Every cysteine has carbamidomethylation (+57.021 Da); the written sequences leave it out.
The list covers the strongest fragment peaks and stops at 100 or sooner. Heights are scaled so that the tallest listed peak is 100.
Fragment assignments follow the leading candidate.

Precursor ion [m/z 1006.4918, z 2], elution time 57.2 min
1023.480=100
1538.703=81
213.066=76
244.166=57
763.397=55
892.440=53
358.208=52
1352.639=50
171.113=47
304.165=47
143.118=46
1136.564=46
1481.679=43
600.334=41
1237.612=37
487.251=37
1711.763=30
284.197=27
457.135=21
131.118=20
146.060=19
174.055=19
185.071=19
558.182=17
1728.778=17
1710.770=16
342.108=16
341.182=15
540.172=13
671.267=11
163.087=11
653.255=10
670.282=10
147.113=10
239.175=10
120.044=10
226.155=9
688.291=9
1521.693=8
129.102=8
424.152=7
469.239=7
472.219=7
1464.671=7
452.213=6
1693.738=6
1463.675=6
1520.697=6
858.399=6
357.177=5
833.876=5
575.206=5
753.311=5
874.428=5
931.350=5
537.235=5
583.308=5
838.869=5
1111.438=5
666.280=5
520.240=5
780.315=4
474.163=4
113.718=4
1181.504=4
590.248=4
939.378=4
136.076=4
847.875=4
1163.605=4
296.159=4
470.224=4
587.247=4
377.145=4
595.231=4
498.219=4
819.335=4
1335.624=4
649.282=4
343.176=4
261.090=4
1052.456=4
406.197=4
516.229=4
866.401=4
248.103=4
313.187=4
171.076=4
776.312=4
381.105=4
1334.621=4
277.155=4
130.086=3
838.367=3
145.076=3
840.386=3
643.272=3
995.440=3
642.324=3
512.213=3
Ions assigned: 147.11 y1; 244.17 y2; 358.21 y3; 487.25 y4; 600.33 y5; 763.40 y6; 892.44 y7; 1023.48 y8; 1136.56 y9; 1237.61 y10; 1352.64 y11; 1481.68 y12; 1538.70 y13; 1728.78 y14; 171.11 b2; 284.20 b3; 129.10 y1-H2O; 130.09 y1-NH3; 226.16 y2-H2O; 341.18 y3-NH3; 469.24 y4-H2O; 470.22 y4-NH3; 583.31 y5-NH3; 874.43 y7-H2O; 1334.62 y11-H2O; 1335.62 y11-NH3; 1463.68 y12-H2O; 1520.70 y13-H2O; 1710.77 y14-H2O; 1711.76 y14-NH3; 642.32 b6-H2O; 858.40 b8-H2O; 143.12 a2; 248.10 int(W[+3.9949]G); 261.09 int(ME); 277.16 int(YL); 304.17 int(IW[+3.9949]); 357.18 int(LEN); 377.15 int(W[+3.9949]GE); 406.20 int(EYL); 424.15 int(MEY); 520.24 int(YLEN); 537.24 int(LMEY); 136.08 imm Y; 1464.67 y12-H2O isotope; 1521.69 y13-H2O isotope
Best match: GIIW[+3.9949]GEDTLMEYLENPK (0.90)
Mods: oxidation to kynurenine on W4
Formula: C90H138N20O30S
Precursor mass error: +4.1 ppm
Share of listed intensity explained: 70%
Backbone bonds with an ion: 15 of 16
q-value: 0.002
From protein: Cytochrome c (CYCS, P99999)
Residues: 57-73
Residues the ladder does not order: G1-I2

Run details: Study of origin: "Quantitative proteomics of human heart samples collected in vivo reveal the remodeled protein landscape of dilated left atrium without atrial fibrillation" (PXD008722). The sample under study is from Homo sapiens. Experimental condition: material: right atrium biopsy; clinical group: mitral valve regurgitation; fraction: 1. Digestion: trypsin. Data were collected with HCD fragmentation on Q Exactive.